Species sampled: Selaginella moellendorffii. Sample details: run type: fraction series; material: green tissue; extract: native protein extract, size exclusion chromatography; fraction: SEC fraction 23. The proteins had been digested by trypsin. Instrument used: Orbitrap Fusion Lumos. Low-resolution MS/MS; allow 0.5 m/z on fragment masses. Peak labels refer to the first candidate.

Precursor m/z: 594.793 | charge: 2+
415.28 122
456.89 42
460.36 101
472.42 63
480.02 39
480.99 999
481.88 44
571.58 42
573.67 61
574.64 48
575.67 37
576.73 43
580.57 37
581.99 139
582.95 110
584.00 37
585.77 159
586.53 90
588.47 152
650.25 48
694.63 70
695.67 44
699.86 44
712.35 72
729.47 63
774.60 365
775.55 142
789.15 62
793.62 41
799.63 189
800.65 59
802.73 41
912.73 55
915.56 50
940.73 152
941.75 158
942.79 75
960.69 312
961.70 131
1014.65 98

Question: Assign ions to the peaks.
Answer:
| m/z | ion |
|---|---|
| 460.36 | y4 |
| 588.47 | y5 |
| 774.60 | y6 |
| 960.69 | y7 |
| 480.99 | y7 2+ |
| 415.28 | b3 |
| 729.47 | b5 |
| 915.56 | b7 |
| 1014.65 | b8 |
| 712.35 | b5-NH3 |
| 585.77 | precursor-H2O 2+ |
| 775.55 | y6 isotope |
| 961.70 | y7 isotope |

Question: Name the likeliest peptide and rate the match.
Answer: DIWWQDAVR [secure]

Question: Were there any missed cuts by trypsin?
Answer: Zero.

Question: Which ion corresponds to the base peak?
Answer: You are looking at y7 2+ at m/z 480.99, which corresponds to the last 7 residues (WWQDAVR), charge 2+.

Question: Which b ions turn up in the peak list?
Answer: b3, b5, b7 and b8.